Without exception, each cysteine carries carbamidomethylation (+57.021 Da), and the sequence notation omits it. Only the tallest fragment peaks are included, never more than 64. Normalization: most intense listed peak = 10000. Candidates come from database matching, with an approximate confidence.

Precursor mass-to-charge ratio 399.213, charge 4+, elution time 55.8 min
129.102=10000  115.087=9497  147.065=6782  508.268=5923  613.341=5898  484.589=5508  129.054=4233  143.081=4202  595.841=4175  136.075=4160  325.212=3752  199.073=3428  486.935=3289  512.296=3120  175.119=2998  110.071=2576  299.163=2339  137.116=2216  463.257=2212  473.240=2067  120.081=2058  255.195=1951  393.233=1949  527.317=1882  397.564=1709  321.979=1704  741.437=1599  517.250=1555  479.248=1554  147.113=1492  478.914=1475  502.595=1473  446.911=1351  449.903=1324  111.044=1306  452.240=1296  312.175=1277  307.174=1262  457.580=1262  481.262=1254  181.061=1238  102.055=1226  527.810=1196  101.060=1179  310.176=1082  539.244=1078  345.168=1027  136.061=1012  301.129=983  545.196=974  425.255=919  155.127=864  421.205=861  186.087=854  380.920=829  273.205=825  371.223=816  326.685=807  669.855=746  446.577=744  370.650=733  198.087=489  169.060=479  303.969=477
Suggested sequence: AANM[+15.9949]HAQIKTSLHR (very strong)
Share of listed intensity explained: 38%; Bond coverage: 10 of 13; Measured neutral mass: 1592.823 Da; Stretches of unproven order: A6-I8, S11-L12
Assignments: 175.119 (y1) | 312.175 (y2) | 512.296 (y4) | 613.341 (y5) | 307.174 (y5^2) | 741.437 (y6) | 371.223 (y6^2) | 527.317 (y9^2) | 595.841 (y10^2) | 397.564 (y10^3) | 446.577 (y11^3) | 484.589 (y12^3) | 508.268 (y13^3) | 143.081 (b2) | 115.087 (a2) | 110.071 (Imm-H)

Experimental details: The sample was prepared from Homo sapiens. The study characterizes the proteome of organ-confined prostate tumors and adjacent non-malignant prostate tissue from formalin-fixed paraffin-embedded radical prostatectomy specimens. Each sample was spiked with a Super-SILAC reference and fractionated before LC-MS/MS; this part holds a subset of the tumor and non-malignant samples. Experimental condition: material: prostate tissue (FFPE radical prostatectomy); extract: whole cell protein extract, SAX fractionated; method: Super-SILAC spike-in reference, Q Exactive. The proteins underwent trypsin digestion. Fragmentation type: HCD.